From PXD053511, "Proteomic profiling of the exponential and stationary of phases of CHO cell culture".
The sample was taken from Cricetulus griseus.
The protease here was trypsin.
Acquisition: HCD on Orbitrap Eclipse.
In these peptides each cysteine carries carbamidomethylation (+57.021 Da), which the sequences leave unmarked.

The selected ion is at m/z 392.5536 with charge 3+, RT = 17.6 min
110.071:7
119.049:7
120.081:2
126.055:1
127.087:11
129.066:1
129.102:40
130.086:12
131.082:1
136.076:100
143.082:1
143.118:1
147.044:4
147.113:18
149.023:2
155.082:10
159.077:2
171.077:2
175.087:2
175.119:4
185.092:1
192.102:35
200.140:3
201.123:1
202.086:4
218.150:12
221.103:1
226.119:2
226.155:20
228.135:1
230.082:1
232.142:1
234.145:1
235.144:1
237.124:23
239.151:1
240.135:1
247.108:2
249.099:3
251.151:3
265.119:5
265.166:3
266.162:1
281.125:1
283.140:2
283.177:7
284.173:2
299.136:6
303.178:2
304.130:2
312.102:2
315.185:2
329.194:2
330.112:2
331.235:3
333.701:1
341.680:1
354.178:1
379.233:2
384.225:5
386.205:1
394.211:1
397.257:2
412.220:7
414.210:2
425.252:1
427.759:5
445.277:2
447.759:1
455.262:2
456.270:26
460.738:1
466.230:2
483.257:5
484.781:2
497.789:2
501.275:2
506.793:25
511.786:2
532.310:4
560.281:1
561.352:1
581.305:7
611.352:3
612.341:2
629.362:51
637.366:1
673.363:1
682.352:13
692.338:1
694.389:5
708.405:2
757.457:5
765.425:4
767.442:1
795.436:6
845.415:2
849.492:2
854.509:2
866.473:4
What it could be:
  YTGPKPSNLAK | 99%
PTMs: none
Molecular formula: C53H86N14O16
Monoisotopic mass: 1174.6346 Da
Matched intensity: 72%
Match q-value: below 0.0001
From protein: UDP-glucuronosyltransferase (LOC100755423, G3IET7)
Protein positions: 339-349
Species: Cricetulus griseus
Measured neutral mass: 1174.639 Da
Residues the ladder does not order: none
Assignments: 127.087 = internal GP-CO, 129.102 = y1-H2O, 130.086 = y1-NH3, 131.082 = internal TG-CO, 136.076 = Imm-Y, 147.113 = y1, 155.082 = internal GP, 159.077 = internal TG, 185.092 = internal PS, 200.140 = y2-H2O, 201.123 = y2-NH3, 218.150 = y2, 226.155 = internal PK, 228.135 = internal NL, 237.124 = a2, 247.108 = b2-H2O, 265.119 = b2, 281.125 = internal PSN-H2O, 283.177 = internal GPK, 299.136 = internal PSN, 304.130 = b3-H2O, 315.185 = y6++, 331.235 = y3, 379.233 = y7++, 384.225 = internal TGPK, 386.205 = internal SNLA, 412.220 = internal PSNL, 414.210 = b8-H2O++, 427.759 = y8++, 445.277 = y4, 447.759 = y9-NH3++, 456.270 = y9++, 483.257 = internal PSNLA, 497.789 = y10-H2O++, 506.793 = y10++, 532.310 = y5, 611.352 = y6-H2O, 612.341 = y6-NH3, 629.362 = y6, 637.366 = internal PKPSNL, 757.457 = y7, 845.415 = b8, 854.509 = y8